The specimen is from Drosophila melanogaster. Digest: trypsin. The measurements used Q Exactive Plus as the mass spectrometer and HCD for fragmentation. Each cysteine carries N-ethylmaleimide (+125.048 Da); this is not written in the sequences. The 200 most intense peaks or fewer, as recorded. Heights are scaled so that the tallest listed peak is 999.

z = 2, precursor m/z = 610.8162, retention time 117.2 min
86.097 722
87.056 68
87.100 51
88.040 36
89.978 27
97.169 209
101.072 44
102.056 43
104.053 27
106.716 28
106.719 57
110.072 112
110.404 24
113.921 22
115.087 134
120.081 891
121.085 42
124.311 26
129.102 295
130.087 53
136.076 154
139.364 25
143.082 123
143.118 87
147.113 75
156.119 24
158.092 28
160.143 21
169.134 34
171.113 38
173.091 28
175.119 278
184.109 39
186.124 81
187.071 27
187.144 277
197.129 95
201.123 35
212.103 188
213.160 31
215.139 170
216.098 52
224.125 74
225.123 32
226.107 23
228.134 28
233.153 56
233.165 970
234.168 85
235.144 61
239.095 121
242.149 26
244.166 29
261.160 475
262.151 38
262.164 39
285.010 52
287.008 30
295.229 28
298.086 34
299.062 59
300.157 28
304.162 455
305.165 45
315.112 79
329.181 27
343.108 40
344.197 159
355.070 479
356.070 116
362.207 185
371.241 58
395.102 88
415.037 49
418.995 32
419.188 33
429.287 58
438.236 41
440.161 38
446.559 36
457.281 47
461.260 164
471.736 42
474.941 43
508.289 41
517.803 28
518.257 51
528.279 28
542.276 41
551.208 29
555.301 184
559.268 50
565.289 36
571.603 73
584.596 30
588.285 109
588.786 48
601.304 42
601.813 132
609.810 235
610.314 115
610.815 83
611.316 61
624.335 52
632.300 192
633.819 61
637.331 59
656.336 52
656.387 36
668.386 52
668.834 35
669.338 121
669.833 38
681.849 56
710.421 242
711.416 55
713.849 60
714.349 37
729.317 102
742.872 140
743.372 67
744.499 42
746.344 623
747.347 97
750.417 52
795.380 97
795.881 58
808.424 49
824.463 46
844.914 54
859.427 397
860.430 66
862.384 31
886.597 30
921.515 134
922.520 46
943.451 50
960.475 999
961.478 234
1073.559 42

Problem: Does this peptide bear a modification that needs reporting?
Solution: Nope.

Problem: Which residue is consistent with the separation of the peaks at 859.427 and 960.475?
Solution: With a residue mass of 101.048, threonine (T) matches the gap of 101.048.

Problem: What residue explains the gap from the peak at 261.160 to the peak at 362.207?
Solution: Observed 101.047, residue mass 101.048, matched to threonine (T).

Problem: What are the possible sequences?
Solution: FLTLNNVDER
Certainty: 99%

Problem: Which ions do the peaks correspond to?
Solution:
- 960.475: y8
- 233.165: a2
- 120.081: F immonium
- 86.097: L/I immonium
- 746.344: y6
- 261.160: b2
- 304.162: y2
- 859.427: y7
- 175.119: y1
- 187.144: LT-CO internal
- 961.478: y8 iso1
- 632.300: y5
- 362.207: b3
- 215.139: LT internal
- 344.197: b3-H2O
- 601.813: p-H2O 2+
- 729.317: y6-NH3
- 747.347: y6 iso1
- 197.129: LT-H2O internal
- 234.168: a2 iso1
- 610.815: p 2+
- 87.056: N immonium
- 860.430: y7 iso1
- 611.316: p 2+ iso1
- 518.257: y4
- 87.100: L/I immonium iso1
- 943.451: y8-NH3
- 457.281: b4-H2O
- 305.165: y2 iso1
- 102.056: E immonium
- 1073.559: y9
- 121.085: F immonium iso1
- 471.736: y8-H2O 2+
- 262.164: b2 iso1
- 88.040: D immonium
- 419.188: y3
- 158.092: y1-NH3
- 528.279: y9-H2O 2+
- 228.134: LN internal
- 329.181: TLN internal